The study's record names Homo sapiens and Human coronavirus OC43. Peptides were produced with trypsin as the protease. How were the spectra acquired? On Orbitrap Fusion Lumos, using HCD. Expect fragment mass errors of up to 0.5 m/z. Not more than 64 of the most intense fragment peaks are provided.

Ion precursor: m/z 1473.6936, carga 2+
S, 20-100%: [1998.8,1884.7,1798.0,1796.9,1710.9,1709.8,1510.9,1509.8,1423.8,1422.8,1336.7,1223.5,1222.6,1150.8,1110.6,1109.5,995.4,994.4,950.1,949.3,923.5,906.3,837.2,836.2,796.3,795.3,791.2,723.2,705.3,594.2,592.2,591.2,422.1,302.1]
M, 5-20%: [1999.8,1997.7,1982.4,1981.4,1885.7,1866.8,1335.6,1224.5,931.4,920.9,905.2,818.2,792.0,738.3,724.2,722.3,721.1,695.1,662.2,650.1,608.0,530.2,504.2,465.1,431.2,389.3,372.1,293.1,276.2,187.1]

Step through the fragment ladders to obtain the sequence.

For the precursor at m/z 1473.6936 in charge state 2+, the neutral mass is 2945.373 Da.

y-ion series, C-terminus onward, starting at 19.018 (water plus a proton):
y2 276.2: +257.2 = a gap that may be A + W, or C(+57.02) + P, or E + K/Q, or R + T (this step gives no order)
y3 389.3: +113.1 = L/I
y4 504.2: +114.9 = D
y5 591.2: +87.0 = S
y6 738.3: +147.1 = F
y7 795.3: +57.0 = G
y8 923.5: +128.2 = K/Q
y9 994.4: +70.9 = A
y10 1109.5: +115.1 = D
y11 1222.6: +113.1 = L/I
y12 1335.6: +113.0 = L/I
y13 1422.8: +87.2 = S
y14 1509.8: +87.0 = S
y16 1709.8: +200.0 = a gap that may be A + E, or L/I + S, or T + V (this step gives no order)
y17 1796.9: +87.1 = S
MH+ exceeds the last y ion by 1149.5, corresponding to a gap, not read here

For the b series, read from the N-terminus and start from a proton (1.007):
b(n) 302.1: +301.1 = a gap that may be D + W (this step gives no order)
b(n) 465.1: +163.0 = Y
b(n) 594.2: +129.1 = E
b(n) 723.2: +129.0 = E
b(n) 836.2: +113.0 = L/I
b(n) 949.3: +113.1 = L/I

Joining the ladders at b 949.3 and y 1796.9: 201.2 = a gap that may be N + S (this step gives no order)

So far the sequence reads <gap 301.1>YEELL<gap 201.2>S<gap 200.0>SSLLDA(K/Q)GFSDL<gap 257.2>, with masses in place of the unread parts. L is written for L/I.

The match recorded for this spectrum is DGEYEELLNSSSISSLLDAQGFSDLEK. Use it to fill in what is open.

DGE accounts for the 301.1 gap (calc. 301.091).
NS accounts for the 201.2 gap (calc. 201.075).
SI accounts for the 200.0 gap (calc. 200.116).
EK accounts for the 257.2 gap (calc. 257.138).
The whole peptide comes to 2945.367 Da, against 2945.373 measured.

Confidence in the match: 0.99
Assignments: 276.2 -> y2; 389.3 -> y3; 504.2 -> y4; 591.2 -> y5; 738.3 -> y6; 795.3 -> y7; 923.5 -> y8; 994.4 -> y9; 1109.5 -> y10; 1222.6 -> y11; 1335.6 -> y12; 1422.8 -> y13; 1509.8 -> y14; 1709.8 -> y16; 1796.9 -> y17; 302.1 -> b3; 465.1 -> b4; 594.2 -> b5; 723.2 -> b6; 836.2 -> b7; 949.3 -> b8; 372.1 -> y3-NH3; 906.3 -> y8-NH3; 1866.8 -> y18-NH3; 705.3 -> b6-H2O; 818.2 -> b7-H2O; 931.4 -> b8-H2O; 695.1 -> a6; 592.2 -> y5 isotope; 724.2 -> b6 isotope; 796.3 -> y7 isotope; 837.2 -> b7 isotope; 950.1 -> b8 isotope; 1423.8 -> y13 isotope